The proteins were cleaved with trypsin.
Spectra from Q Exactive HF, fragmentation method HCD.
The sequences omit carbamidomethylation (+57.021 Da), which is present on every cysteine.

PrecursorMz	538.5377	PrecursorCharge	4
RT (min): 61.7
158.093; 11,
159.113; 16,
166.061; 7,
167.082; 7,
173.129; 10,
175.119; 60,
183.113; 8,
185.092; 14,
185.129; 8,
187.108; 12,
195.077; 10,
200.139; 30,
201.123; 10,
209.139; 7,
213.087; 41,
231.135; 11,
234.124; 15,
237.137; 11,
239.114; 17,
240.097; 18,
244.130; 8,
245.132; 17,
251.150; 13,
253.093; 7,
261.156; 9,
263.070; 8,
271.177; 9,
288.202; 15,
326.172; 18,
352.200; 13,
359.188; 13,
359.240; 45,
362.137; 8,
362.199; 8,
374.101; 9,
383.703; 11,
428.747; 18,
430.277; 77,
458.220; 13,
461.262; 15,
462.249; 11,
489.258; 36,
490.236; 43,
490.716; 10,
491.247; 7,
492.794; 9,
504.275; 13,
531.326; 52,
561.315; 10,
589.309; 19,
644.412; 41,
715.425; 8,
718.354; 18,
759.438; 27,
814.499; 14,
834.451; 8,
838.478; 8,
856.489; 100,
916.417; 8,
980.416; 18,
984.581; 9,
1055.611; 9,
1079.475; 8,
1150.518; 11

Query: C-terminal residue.
R = arginine.

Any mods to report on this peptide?
Yes, list oxidation on M7.

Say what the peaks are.
m/z 856.489: y8
m/z 430.277: y4
m/z 175.119: y1
m/z 531.326: y5
m/z 359.240: y3
m/z 490.236: b4-NH3
m/z 213.087: PD internal
m/z 644.412: y6
m/z 489.258: b4-H2O
m/z 200.139: AK internal
m/z 759.438: y7
m/z 589.309: b5-NH3
m/z 718.354: b6-NH3
m/z 980.416: b8-NH3
m/z 428.747: y8^2+
m/z 326.172: PDL internal
m/z 240.097: b2-NH3
m/z 245.132: b4-H2O^2+
m/z 239.114: b2-H2O
m/z 288.202: y2
m/z 185.092: PD-CO internal
m/z 251.150: IH internal
m/z 359.188: b6-H2O^2+
m/z 352.200: b3-H2O
m/z 1150.518: b10-NH3
m/z 237.137: HV internal
m/z 158.093: y1-NH3
m/z 490.716: b8-NH3^2+
m/z 984.581: y9
m/z 492.794: y9^2+
m/z 1055.611: y10
m/z 271.177: y2-NH3
m/z 1079.475: b9-NH3
m/z 263.070: M(+15.99)D internal
m/z 362.137: M(+15.99)DV internal
m/z 838.478: y8-H2O
m/z 244.130: TAA internal
m/z 185.129: AL internal
m/z 209.139: HV-CO internal

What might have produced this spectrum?
QQIHVEM(+15.99)DVAKPDLTAALR
Match probability: 99%

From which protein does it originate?
Glial fibrillary acidic protein (GFAP, A0ABI7WV05), residues 218 to 236.